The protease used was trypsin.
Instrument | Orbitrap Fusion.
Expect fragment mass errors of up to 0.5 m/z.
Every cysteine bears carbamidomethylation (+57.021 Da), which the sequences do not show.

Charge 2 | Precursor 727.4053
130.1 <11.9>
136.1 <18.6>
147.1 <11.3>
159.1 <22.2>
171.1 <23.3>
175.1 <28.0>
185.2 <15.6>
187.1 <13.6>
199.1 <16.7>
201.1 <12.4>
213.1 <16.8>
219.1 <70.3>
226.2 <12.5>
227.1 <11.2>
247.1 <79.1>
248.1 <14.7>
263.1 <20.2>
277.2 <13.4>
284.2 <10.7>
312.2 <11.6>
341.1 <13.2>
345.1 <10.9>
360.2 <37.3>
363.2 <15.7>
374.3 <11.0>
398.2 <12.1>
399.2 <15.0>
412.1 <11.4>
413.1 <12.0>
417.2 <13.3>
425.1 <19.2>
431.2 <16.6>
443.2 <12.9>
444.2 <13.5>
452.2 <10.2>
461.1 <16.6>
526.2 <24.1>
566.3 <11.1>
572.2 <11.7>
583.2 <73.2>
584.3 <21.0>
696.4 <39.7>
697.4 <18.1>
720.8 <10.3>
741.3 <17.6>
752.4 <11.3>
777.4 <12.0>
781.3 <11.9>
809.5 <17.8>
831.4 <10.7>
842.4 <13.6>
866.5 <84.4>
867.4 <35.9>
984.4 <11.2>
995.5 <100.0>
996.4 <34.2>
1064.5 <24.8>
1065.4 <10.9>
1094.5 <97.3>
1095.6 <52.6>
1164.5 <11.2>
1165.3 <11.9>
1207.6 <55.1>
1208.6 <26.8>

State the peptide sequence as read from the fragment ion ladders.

Precursor: m/z 727.4053; charge: 2+; neutral mass: 1452.796 Da.

We read the y series from the C-terminus, starting from water plus a proton (19.018):
y1 175.1: +156.1 = R
y3 363.2: +188.1 = perhaps G + M, or S + T (order unknown)
y4 526.2: +163.0 = Y
y5 583.2: +57.0 = G
y6 696.4: +113.2 = L/I
y7 809.5: +113.1 = L/I
y8 866.5: +57.0 = G
y9 995.5: +129.0 = E
y10 1094.5: +99.0 = V
y11 1207.6: +113.1 = L/I
Mass difference, last y ion to MH+: 246.2 = perhaps D + M, or F + V, or M(+15.99) + V (order unknown)

Here is the b series, read from the N-terminus and starting from a proton (1.007):
b2 247.1: +246.1 = perhaps D + M, or F + V, or M(+15.99) + V (order unknown)
b3 360.2: +113.1 = L/I

Sequence with mass gaps: {246.1}LVEGLLGY{188.1}R. I and L are not distinguished.

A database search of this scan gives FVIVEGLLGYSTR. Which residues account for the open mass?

FV weighs 246.137, for the gap of 246.1.
ST weighs 188.080, for the gap of 188.1.
The peptide's calculated mass is 1452.798 Da.

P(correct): 0.99
Marked peaks:
- 175.1: y1
- 363.2: y3
- 526.2: y4
- 583.2: y5
- 696.4: y6
- 809.5: y7
- 866.5: y8
- 995.5: y9
- 1094.5: y10
- 1207.6: y11
- 247.1: b2
- 360.2: b3
- 345.1: y3-H2O
- 566.3: y5-NH3
- 219.1: a2
- 431.2: a4
- 136.1: Imm-Y
- 584.3: y5 M+1
- 697.4: y6 M+1
- 867.4: y8 M+1
- 996.4: y9 M+1
- 1095.6: y10 M+1
- 1208.6: y11 M+1